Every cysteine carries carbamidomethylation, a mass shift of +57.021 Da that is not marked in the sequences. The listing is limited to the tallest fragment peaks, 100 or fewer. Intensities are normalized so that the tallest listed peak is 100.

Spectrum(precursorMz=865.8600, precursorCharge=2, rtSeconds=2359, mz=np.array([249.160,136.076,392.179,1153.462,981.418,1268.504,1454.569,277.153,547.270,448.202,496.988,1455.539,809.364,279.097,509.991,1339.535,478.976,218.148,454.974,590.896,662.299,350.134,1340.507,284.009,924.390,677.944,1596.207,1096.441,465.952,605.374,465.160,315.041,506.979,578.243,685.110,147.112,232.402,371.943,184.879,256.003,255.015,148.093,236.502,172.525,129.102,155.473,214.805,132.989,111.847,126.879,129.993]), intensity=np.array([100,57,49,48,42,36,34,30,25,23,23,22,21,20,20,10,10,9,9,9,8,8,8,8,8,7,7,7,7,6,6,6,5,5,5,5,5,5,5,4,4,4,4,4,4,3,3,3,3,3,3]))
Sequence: IYDADGDGDFDVDDAK
Certainty: 99%
PTMs: none; Formula: C73H103N17O32; Monoisotopic mass: 1729.6955 Da; Precursor mass error: +5.7 ppm; Bonds covered: 12 of 15; Source protein: Aspartyl/asparaginyl beta-hydroxylase (ASPH, Q12797); Position in protein: 89-104; Species: Homo sapiens; Measured neutral mass: 1729.705 Da; Order taken from the database: I1-Y2, A4-D5
Annotated peaks: 129.102 y1-H2O, 136.076 immonium Y, 147.112 y1, 218.148 y2, 249.160 a2, 277.153 b2, 279.097 int YD, 350.134 int YDA, 392.179 b3, 448.202 y4, 465.160 int YDAD, 547.270 y5, 578.243 b5, 662.299 y6, 809.364 y7, 924.390 y8, 981.418 y9, 1096.441 y10, 1153.462 y11, 1339.535 y13, 1454.569 y14

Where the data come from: This sample is of Homo sapiens origin. Fragmentation by HCD.